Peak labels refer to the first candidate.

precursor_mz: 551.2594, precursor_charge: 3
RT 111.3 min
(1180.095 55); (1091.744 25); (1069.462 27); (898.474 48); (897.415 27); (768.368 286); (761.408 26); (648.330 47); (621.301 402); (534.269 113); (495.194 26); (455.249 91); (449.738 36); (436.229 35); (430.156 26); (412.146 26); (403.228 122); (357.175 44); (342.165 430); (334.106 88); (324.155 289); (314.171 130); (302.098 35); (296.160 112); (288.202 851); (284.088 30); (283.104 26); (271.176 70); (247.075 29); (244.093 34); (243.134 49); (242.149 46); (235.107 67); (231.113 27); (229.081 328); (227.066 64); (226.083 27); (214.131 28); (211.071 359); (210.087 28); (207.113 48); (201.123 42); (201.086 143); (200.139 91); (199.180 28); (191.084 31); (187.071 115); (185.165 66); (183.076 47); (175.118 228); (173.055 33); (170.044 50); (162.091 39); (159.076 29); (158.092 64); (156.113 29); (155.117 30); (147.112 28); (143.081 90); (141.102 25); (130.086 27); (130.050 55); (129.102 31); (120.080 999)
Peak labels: 120.08 Imm-F | 158.09 y1-NH3 | 159.08 internal GE-CO | 173.06 internal DG | 175.12 y1 | 187.07 internal GE | 201.09 a2 | 201.12 internal SL | 207.11 internal FS-CO | 211.07 b2-H2O | 229.08 b2 | 235.11 internal FS | 242.15 internal LQ | 244.09 internal QD | 247.08 internal MD | 271.18 y2-NH3 | 284.09 internal DGE-H2O | 288.20 y2 | 302.10 internal DGE | 314.17 a3 | 324.16 b3-H2O | 334.11 internal SMD | 342.17 b3 | 357.18 internal LQD | 403.23 y3 | 430.16 internal QDGE | 455.25 b4 | 534.27 y4 | 621.30 y5 | 768.37 y6 | 897.42 y7 | 1069.46 y9
Peptide candidates:
* [Delta:H(2)C(2)]-DSLLQDGEFSMDLR 0.90
Mods: an acetaldehyde adduct on the N-terminus; Calculated monoisotopic mass: 1650.7559 Da; Precursor error: +0.3 ppm; Intensity explained: 81%; Taxon: Homo sapiens

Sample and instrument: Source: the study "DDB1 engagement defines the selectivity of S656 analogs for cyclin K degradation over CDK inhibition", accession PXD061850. Organism of origin: Homo sapiens. The study characterises S656, a molecular glue degrader that drives CRL4-dependent degradation of cyclin K, found in a phenotypic screen of primary acute myeloid leukemia specimens. Whole-proteome mass spectrometry compared OCI-AML5 cells treated for 5 hours with 8 µM S656 or DMSO vehicle in biological triplicate. Sample conditions: strain: OCI-AML5; material: cells. Proteolytic enzyme: trypsin. Fragment spectra were generated by HCD and measured on Q Exactive HF.